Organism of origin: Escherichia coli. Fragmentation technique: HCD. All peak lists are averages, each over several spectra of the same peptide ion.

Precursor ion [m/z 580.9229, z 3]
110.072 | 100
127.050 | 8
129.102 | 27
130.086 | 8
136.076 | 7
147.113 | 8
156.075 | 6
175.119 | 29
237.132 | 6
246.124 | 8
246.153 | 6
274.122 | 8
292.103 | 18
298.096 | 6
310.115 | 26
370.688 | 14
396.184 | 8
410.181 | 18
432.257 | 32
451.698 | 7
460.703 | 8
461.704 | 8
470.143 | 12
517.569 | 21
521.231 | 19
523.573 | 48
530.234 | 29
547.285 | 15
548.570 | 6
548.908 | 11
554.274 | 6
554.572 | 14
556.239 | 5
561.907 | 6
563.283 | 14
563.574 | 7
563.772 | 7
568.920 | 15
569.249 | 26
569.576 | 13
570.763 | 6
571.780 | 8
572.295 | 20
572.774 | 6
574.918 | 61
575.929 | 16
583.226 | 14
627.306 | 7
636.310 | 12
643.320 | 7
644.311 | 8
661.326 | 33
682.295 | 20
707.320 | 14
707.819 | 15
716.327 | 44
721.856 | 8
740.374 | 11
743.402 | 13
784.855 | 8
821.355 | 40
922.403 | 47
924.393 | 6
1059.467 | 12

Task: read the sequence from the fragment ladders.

Precursor m/z = 580.9229, charge = 3+, neutral mass = 1739.747 Da.

Series: y; read from: C-terminus; start: water plus a proton (19.018):
y1 175.119: +156.101 = R
y2 246.153: +71.034 = A
y4 432.257: +186.104 = a gap, perhaps S + V
y5 547.285: +115.028 = D
y6 661.326: +114.041 = N
y 821.355: +160.029 = a gap, perhaps C + G
y 922.403: +101.048 = T
y 1059.467: +137.064 = H
Last y -> MH+ (whole peptide): 681.29 = a gap of unknown composition

b ladder from the N-terminus, baseline proton = 1.007:
b 310.115: +309.108 = a gap of unknown composition
b 470.143: +160.028 = a gap, perhaps C + G
b 583.226: +113.083 = L/I
b 682.295: +99.069 = V

That gives <309.108><160.028>LVHT<160.029>ND<186.104>AR; these steps do not settle the rest. L stands for leucine or isoleucine, which have the same mass.

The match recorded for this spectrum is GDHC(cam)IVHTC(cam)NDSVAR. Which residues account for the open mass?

309.108: GDH, 309.107 by calculation
160.028: C(cam), 160.031 by calculation
160.029: C(cam), 160.031 by calculation
186.104: SV, 186.100 by calculation
The whole peptide comes to 1739.747 Da, against 1739.747 measured.

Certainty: confident, 99%
Ions assigned: y1 at 175.119; y2 at 246.153; y4 at 432.257; y5 at 547.285; y6 at 661.326; y7 at 821.355; y8 at 922.403; y8^2 at 461.704; y9 at 1059.467; y9^2 at 530.234; y11^2 at 636.310; y12^2 at 716.327; y13^2 at 784.855; y13^3 at 523.573; y14^3 at 561.907; b3 at 310.115; b4 at 470.143; b5 at 583.226; b6 at 682.295; b7^2 at 410.181; b8^2 at 460.703; y6-18 at 643.320; y9-18^2 at 521.231; y10-18^2 at 570.763; y11-18^2 at 627.306; y12-18^2 at 707.320; y12-17^2 at 707.819; b3-18 at 292.103; b8-18^2 at 451.698; prec-18^3 at 574.918; VH internal at 237.132; C(cam)I-28 internal at 246.124; C(cam)I internal at 274.122; HC(cam) internal at 298.096; immonium H at 110.072